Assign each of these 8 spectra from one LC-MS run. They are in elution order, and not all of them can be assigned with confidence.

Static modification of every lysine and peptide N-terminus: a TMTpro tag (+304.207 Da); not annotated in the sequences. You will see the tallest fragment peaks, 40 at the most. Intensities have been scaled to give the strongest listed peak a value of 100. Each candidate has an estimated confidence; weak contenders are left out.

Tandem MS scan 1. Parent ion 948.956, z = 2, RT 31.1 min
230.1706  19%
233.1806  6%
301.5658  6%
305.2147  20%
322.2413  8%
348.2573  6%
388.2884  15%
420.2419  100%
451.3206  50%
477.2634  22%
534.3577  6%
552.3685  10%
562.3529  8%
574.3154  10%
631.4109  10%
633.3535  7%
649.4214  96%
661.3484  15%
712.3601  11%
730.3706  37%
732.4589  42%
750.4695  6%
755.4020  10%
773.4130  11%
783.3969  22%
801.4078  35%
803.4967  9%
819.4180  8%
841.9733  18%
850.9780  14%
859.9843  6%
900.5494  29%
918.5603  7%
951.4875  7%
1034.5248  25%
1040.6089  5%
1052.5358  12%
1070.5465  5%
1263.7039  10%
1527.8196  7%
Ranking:
- DGPSS(+79.97)APAT(+79.97)PTK: fairly high, 95%
Explained peaks: 420.2419 [b1], 649.4214 [y3], 451.3206 [y1], 732.4589 [y4-H3PO4], 730.3706 [b5-H3PO4], 801.4078 [b6-H3PO4], 900.5494 [y6-H3PO4], 477.2634 [b2], 305.2147 [whole tag], 661.3484 [b4], 1052.5358 [y7-NH3], 574.3154 [b3], 631.4109 [y3-H2O], 552.3685 [y2], 803.4967 [y5-H3PO4], 633.3535 [a4], 534.3577 [y2-H2O]

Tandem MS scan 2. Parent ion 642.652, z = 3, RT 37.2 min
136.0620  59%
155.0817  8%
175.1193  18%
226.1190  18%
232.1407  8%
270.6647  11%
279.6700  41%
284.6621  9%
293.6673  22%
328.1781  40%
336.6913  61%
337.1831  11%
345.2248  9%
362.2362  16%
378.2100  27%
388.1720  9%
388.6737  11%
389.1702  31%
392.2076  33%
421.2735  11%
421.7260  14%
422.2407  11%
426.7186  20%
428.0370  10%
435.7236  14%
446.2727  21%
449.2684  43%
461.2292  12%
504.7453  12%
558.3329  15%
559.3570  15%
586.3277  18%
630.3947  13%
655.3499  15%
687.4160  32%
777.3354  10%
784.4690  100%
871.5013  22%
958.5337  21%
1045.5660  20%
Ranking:
- GSHS(+79.97)QSSSPGALTLGR: high, 98%
Explained peaks: 784.4690 [y8], 449.2684 [b2], 328.1781 [b4-H3PO4^2], 392.2076 [b5-H3PO4^2], 687.4160 [y7], 293.6673 [b3^2], 871.5013 [y9], 446.2727 [y4], 958.5337 [y10], 1045.5660 [y11], 175.1193 [y1], 586.3277 [b3], 226.1190 [PGA internal], 362.2362 [b1], 655.3499 [b4-H3PO4], 558.3329 [a3], 559.3570 [y5], 435.7236 [b6-H3PO4^2], 630.3947 [y6], 421.2735 [a2], 284.6621 [b3-H2O^2], 345.2248 [y3], 155.0817 [PG internal], 232.1407 [y2]

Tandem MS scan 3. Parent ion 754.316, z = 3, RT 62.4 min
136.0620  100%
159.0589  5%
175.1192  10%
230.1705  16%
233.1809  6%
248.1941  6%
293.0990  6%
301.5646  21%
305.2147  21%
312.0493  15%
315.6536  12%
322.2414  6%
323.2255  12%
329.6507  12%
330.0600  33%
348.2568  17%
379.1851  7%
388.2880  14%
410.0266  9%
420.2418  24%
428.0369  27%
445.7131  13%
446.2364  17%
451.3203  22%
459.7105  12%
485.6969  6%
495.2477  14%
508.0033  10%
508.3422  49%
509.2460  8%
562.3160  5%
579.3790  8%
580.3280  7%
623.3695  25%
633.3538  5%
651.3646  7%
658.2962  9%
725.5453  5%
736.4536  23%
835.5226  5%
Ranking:
- VAS(+79.97)FTVM(+15.99)GY(+79.97)DHDGEPR: very low, 15%
- VASFT(+79.97)VM(+15.99)GY(+79.97)DHDGEPR: very low, 10%
- VAS(+79.97)FT(+79.97)VM(+15.99)GYDHDGEPR: very low, 5%
Positional isomers that this scan does not fully resolve.
Explained peaks (best match): 305.2147 [whole tag], 175.1192 [y1]

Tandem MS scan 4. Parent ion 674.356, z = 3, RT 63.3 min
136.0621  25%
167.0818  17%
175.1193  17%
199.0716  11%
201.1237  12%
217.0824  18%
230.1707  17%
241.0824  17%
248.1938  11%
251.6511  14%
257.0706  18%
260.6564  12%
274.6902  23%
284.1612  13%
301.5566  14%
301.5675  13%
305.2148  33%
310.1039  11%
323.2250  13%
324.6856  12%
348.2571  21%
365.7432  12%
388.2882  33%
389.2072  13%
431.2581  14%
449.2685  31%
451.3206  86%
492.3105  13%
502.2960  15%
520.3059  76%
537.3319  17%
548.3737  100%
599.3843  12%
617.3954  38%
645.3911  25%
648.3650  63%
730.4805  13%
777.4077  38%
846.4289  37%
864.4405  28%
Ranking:
- GSAQESLDTIS(+79.97)PK: high, 99%
Explained peaks: 548.3737 [y2], 451.3206 [y1], 520.3059 [b3], 648.3650 [b4], 617.3954 [y3-H3PO4], 777.4077 [b5], 846.4289 [b6-H2O], 305.2148 [whole tag], 449.2685 [b2], 864.4405 [b6], 274.6902 [y2^2], 217.0824 [ES internal], 502.2960 [b3-H2O], 431.2581 [b2-H2O], 492.3105 [a3], 730.4805 [y4-H3PO4], 365.7432 [y4-H3PO4^2], 201.1237 [SL internal], 199.0716 [ES-H2O internal]

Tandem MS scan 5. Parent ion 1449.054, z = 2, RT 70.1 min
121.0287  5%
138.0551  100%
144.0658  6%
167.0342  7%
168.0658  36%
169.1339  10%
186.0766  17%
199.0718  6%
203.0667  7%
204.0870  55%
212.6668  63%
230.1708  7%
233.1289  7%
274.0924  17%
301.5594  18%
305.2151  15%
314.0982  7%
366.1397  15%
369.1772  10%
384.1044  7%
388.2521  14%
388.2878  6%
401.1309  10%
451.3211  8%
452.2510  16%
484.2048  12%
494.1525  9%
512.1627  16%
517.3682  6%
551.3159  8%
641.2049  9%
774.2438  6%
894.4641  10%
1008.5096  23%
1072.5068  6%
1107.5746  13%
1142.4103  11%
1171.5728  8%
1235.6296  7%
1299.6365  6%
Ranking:
- M(+15.99)YTQNNVQPYPVGDDEES(+79.97)ES(+79.97)D: low, 45%
- M(+15.99)YTQNNVQPY(+79.97)PVGDDEESES(+79.97)D: very low, 20%
- M(+15.99)YTQNNVQPY(+79.97)PVGDDEES(+79.97)ESD: very low, 15%
Positional isomers that this scan does not fully resolve.
Explained peaks (best match): 1008.5096 [b6-CH4SO], 452.2510 [b1], 305.2151 [whole tag], 1107.5746 [b7-CH4SO], 894.4641 [b5-CH4SO], 1171.5728 [b7], 551.3159 [b2-CH4SO], 1235.6296 [b8-CH4SO], 203.0667 [y2-H3PO4], 1299.6365 [b8], 1072.5068 [b6]

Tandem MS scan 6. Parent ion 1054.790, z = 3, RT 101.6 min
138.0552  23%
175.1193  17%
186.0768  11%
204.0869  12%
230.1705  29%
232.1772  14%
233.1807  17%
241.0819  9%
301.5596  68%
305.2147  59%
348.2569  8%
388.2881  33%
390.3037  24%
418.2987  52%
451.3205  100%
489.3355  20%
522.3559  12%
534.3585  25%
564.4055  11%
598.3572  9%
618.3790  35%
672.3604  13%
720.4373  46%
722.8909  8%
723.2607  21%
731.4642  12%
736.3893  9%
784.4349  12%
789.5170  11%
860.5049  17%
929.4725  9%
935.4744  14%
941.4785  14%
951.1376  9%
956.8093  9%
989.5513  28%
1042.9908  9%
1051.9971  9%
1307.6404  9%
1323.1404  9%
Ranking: no reliable match

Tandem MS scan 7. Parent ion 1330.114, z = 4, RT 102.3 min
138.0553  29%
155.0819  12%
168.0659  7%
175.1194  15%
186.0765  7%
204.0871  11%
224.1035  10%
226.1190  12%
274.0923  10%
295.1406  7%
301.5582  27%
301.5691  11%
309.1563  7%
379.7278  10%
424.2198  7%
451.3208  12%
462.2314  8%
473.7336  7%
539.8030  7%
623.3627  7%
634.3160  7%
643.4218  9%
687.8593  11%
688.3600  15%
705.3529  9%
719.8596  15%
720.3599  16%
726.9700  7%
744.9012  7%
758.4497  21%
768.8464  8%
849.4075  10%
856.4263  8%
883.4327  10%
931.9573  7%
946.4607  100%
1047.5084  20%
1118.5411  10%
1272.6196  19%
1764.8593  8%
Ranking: not identified

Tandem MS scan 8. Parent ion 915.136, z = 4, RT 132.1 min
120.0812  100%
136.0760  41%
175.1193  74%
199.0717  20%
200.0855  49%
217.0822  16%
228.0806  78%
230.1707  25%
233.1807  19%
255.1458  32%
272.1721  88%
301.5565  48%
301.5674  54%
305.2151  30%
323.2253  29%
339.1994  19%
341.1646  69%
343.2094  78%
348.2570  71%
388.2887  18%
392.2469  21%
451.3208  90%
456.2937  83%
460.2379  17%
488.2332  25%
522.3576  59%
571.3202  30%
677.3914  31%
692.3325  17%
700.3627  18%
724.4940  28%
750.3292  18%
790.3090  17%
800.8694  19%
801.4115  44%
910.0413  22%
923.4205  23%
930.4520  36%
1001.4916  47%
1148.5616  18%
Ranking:
- RTDS(+79.97)THS(+79.97)SNESEYTFSSEFAETEDIAPR: very low, 5%
- RTDS(+79.97)T(+79.97)HSSNESEYTFSSEFAETEDIAPR: very low, 5%
- RTDS(+79.97)THSS(+79.97)NESEYTFSSEFAETEDIAPR: very low, 5%
- RTDST(+79.97)HSS(+79.97)NESEYTFSSEFAETEDIAPR: very low, 5%
Positional isomers that this scan does not fully resolve.
Explained peaks (best match): 120.0812 [F immonium], 272.1721 [y2], 456.2937 [y4], 343.2094 [y3], 175.1193 [y1], 1001.4916 [y9], 801.4115 [y7], 136.0760 [Y immonium], 930.4520 [y8], 255.1458 [y2-NH3], 677.3914 [b3], 305.2151 [whole tag], 571.3202 [y5], 923.4205 [y16-NH3^2], 199.0717 [TD-H2O internal], 339.1994 [b3^2], 700.3627 [y6], 1148.5616 [y10], 790.3090 [b10^2], 217.0822 [TD internal]

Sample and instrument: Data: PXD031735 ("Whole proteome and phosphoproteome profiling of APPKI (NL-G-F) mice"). The sample was sourced from Mus musculus. Sample details: material: brain. The protease used was trypsin. Mass spectrometer Q Exactive HF, fragmentation HCD.